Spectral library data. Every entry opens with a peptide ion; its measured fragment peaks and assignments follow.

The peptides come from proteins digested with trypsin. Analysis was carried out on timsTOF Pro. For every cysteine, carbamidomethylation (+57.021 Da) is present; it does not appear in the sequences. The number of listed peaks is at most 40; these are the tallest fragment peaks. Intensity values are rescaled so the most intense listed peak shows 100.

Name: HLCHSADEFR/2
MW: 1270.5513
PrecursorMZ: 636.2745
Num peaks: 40
251.144 18 b2
300.092 6
302.155 10
322.180 27 y2
393.161 7 b3-H2O
422.684 8 y7-NH3 2+
431.695 11
439.150 8
439.167 9
451.226 31 y3
488.228 6
504.723 7
511.204 20 y8 2+
520.242 8
553.188 9
566.248 14 y4
567.747 7 y9 2+
568.230 6
571.179 19
619.257 16
628.249 6
628.273 8
638.291 10
700.230 6
706.318 8 y6-H2O
724.319 42 y6
726.331 7
847.292 6
861.378 80 y7
922.368 8 a8
931.404 9
943.365 7
950.374 16 b8
1003.392 7 y8-H2O
1021.404 100 y8
1022.384 10
1022.420 9
1097.429 7 b9
1134.484 44 y9
1136.484 19
Est. probability: 99%

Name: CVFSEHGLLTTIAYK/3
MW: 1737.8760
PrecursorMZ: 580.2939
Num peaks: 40
232.106 23
260.106 48 b2
310.173 61 y2
380.654 17 b6 2+
381.211 21 y3
390.688 23
400.660 45
454.239 31
465.714 23 b8 2+
472.874 21
476.189 19 b4-H2O
501.201 28
520.260 23
556.349 19
558.220 44
558.815 36 y10 2+
559.317 55
561.111 23
564.295 21
595.329 36
614.286 40 b11-H2O 2+
623.344 31 y11 2+
654.247 25
667.354 25
671.300 21
671.312 18
691.347 20
696.392 51 y6
731.378 18 y13-H2O 2+
740.393 73 y13 2+
740.891 100 y13 2+ 13C
780.914 24 y14-H2O 2+
789.912 29
800.286 21
810.474 28
886.442 19
900.431 19
951.466 22
980.578 41
986.496 24
Est. probability: 99%